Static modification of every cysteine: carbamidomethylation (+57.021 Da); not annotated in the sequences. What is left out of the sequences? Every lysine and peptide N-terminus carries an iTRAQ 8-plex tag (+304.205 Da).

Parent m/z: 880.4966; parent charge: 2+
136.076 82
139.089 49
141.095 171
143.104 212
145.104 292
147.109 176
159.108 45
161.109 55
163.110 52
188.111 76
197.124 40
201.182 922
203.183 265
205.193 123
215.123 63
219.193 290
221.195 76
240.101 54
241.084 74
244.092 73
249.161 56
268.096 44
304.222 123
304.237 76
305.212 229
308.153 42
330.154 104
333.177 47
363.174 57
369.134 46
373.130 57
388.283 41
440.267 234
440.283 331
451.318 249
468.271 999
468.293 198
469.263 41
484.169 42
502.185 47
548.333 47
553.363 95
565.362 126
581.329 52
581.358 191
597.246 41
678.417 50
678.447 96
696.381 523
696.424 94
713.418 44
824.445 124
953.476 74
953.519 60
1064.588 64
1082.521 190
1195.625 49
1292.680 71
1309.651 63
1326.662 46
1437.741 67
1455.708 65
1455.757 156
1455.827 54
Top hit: YIDQEELNK - almost certain
Elemental formula: C64[13C]14H126N18[15N]2O25
Theoretical neutral mass: 1758.9613 Da
Mass error: +9.8 ppm
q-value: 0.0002
Peaks accounted for: {"468.271": "b1", "696.381": "b3", "440.283": "a1", "451.318": "y1", "305.212": "tag ion", "581.358": "b2", "1082.521": "b6", "565.362": "y2", "824.445": "b4", "678.447": "y3", "553.363": "a2", "136.076": "imm Y", "953.476": "b5", "1292.680": "y8", "1064.588": "y6", "1309.651": "b8", "1195.625": "b7", "548.333": "y2-NH3"}

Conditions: Source organism: Rattus norvegicus. Recorded for this sample: strain: Sprague-Dawley; material: whole brain tissue; time: 24 h after surgery; mixed groups: cecal ligation and puncture sepsis and sham surgery. Digestion protease: trypsin. The mass spectrometer used for acquisition was TripleTOF 5600.